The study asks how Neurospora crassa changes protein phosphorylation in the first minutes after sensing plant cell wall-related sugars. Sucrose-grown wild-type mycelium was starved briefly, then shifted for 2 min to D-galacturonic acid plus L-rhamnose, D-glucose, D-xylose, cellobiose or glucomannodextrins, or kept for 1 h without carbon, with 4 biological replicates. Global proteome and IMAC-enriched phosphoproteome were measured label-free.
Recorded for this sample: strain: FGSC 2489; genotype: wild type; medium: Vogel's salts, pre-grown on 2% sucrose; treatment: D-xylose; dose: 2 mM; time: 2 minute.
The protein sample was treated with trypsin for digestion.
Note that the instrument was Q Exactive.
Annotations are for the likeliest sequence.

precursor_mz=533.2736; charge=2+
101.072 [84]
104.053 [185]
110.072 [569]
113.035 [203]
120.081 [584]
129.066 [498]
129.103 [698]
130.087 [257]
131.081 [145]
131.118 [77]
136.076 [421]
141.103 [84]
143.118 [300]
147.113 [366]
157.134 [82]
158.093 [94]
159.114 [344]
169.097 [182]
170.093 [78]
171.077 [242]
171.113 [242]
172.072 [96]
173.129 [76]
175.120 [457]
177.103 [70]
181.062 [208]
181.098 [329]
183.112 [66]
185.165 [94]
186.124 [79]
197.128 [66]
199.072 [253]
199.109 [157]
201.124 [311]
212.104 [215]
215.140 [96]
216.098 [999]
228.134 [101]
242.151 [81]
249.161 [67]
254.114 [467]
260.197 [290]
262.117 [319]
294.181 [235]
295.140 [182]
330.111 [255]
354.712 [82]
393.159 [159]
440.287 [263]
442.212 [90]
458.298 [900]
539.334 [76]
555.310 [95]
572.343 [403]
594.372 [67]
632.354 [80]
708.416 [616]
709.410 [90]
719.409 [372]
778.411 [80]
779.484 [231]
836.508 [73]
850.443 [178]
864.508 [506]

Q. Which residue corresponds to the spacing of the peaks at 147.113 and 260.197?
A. The gap equals 113.084 and corresponds to leucine or isoleucine (L/I), which has a residue mass of 113.084.

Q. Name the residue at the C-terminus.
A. K = lysine.

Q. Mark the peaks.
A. y1 +K = 147.113, y2 +I = 260.197, y4 +PT = 458.298, y5 +N = 572.343, y6 +F = 719.409, y7 +M = 850.443, b2 +TN = 216.098, y1-H2O = 129.103, y1-NH3 = 130.087, y4-H2O = 440.287, y5-NH3 = 555.310, b2-NH3 = 199.072, b3-NH3 = 330.111, internal NMF = 393.159, immonium M = 104.053, immonium F = 120.081

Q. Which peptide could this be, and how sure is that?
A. TNMFNPTIK
Confidence in the match: 99%
Competing matches: none

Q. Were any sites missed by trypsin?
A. None were missed.